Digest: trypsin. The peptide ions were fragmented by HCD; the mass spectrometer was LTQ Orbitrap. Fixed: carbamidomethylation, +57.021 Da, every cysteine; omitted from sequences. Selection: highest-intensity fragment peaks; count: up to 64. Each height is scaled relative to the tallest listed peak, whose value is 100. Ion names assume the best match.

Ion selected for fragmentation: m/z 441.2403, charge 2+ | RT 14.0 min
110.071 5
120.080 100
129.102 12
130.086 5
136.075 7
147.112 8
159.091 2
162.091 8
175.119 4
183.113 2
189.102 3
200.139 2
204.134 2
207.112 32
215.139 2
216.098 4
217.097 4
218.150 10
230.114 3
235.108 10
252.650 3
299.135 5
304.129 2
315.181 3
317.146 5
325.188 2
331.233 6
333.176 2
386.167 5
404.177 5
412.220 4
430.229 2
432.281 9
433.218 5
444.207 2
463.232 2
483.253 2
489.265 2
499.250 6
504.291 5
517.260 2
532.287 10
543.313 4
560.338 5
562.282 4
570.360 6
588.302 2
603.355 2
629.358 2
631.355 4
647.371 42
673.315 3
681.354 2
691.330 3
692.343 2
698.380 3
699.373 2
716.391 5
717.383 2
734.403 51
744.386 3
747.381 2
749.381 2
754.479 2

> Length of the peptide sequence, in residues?
Number of residues: 8.

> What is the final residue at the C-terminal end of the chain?
It is lysine (K).

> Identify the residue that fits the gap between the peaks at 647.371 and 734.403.
The spacing comes out at 87.032. That corresponds to serine (S), residue mass 87.032.

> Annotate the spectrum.
147.112: y1
218.150: y2
331.233: y3
432.281: y4
560.338: y5
647.371: y6
734.403: y7
235.108: b2
129.102: y1-H2O
130.086: y1-NH3
200.139: y2-H2O
543.313: y5-NH3
629.358: y6-H2O
315.181: y6-H2O++
716.391: y7-H2O
717.383: y7-NH3
217.097: b2-H2O
304.129: b3-H2O
207.112: a2
215.139: int(TI)
216.098: int(SQ)
230.114: int(QT)
299.135: int(SQT-H2O)
317.146: int(SQT)
404.177: int(SSQT)
430.229: int(SQTI)
120.080: imm(F)

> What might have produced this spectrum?
FSSQTIAK 0.99

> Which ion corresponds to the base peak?
The ion imm(F) gives the peak at m/z 120.080; it corresponds to the immonium ion of phenylalanine.

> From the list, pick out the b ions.
b2.

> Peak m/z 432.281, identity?
That peak, m/z 432.281, is y4: the last 4 residues (TIAK), charge 1+.